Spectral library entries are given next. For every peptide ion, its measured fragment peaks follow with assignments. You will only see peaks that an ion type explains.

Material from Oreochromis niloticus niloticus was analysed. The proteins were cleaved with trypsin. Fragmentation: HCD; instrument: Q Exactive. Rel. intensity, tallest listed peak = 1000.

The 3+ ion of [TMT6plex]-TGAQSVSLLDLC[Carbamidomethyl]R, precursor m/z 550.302
101.072   336 immonium Q,
133.043   172 immonium C(cam),
158.093   127 y1-NH3+,
159.113   197 internal SV-CO,
173.129   517 internal SL-CO,
175.119   511 y1+,
187.108   123 internal SV,
201.124   320 internal SL,
229.118   113 internal LD,
230.171   893 tag ion,
318.123   368 y2-NH3+,
331.218   155 b1+,
335.150   144 y2+,
388.240   362 b2+,
431.282   208 a3+,
448.235   891 y3+,
459.278   869 b3+,
563.262   673 y4+,
587.337   841 b4+,
646.374   180 a5+,
656.358   814 b5-H2O+,
674.369   791 b5+,
676.346   756 y5+,
789.435   214 y6+,
842.460   294 b7-H2O+,
860.468   174 b7+,
876.463   1000 y7+
P(correct): 0.99

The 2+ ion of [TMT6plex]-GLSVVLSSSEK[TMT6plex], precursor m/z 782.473
230.171   1000 tag ion,
259.197   33 a1+,
287.193   158 b1+,
372.282   150 a2+,
376.277   380 y1+,
400.277   206 b2+,
487.309   265 b3+,
505.318   46 y2+,
558.382   108 a4+,
568.365   23 b4-H2O+,
586.378   308 b4+,
592.354   73 y3+,
679.386   107 y4+,
685.446   264 b5+,
766.417   211 y5+,
773.464   87 precursor-H2O++,
798.530   125 b6+,
879.500   156 y6+,
885.564   81 b7+,
978.569   194 y7+,
1077.633   58 y8+,
1164.668   73 y9+
P(correct): 0.99

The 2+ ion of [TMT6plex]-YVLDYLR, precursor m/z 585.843
112.087   48 immonium R-NH3,
136.076   624 immonium Y,
158.093   82 y1-NH3+,
175.119   537 y1+,
230.171   1000 tag ion,
271.177   56 y2-NH3+,
392.183   59 internal LDY,
393.235   73 b1+,
451.268   352 y3+,
492.304   57 b2+,
605.389   54 b3+,
720.415   440 b4+,
883.479   117 b5+
P(correct): 0.98

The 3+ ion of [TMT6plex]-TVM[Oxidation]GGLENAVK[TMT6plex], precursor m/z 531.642
102.055   220 immonium E,
143.118   75 internal GL-CO,
158.093   81 internal NA-CO,
171.113   29 internal GL,
186.088   77 internal NA,
205.064   26 internal M[Oxidation]G,
226.082   110 internal EN-H2O,
230.170   221 tag ion,
243.134   59 internal LE,
244.093   56 internal EN,
297.120   32 internal ENA-H2O,
303.223   24 a1+,
315.130   31 internal ENA,
331.218   82 b1+,
376.276   1000 y1+,
402.292   73 a2+,
430.287   246 b2+,
475.345   680 y2+,
513.324   35 b3-CH4SO+,
546.382   216 y3+,
570.346   44 b4-CH4SO+,
577.323   70 b3+,
627.368   199 b5-CH4SO+,
634.345   57 b4+,
643.399   53 y4-NH3+,
660.426   230 y4+,
663.372   43 a5+,
691.366   588 b5+,
740.452   90 b6-CH4SO+,
771.458   56 y5-H2O+,
772.444   65 y5-NH3+,
776.456   89 a6+,
789.469   52 y5+,
804.451   215 b6+,
869.495   56 b7-CH4SO+,
933.493   91 b7+
P(correct): 0.99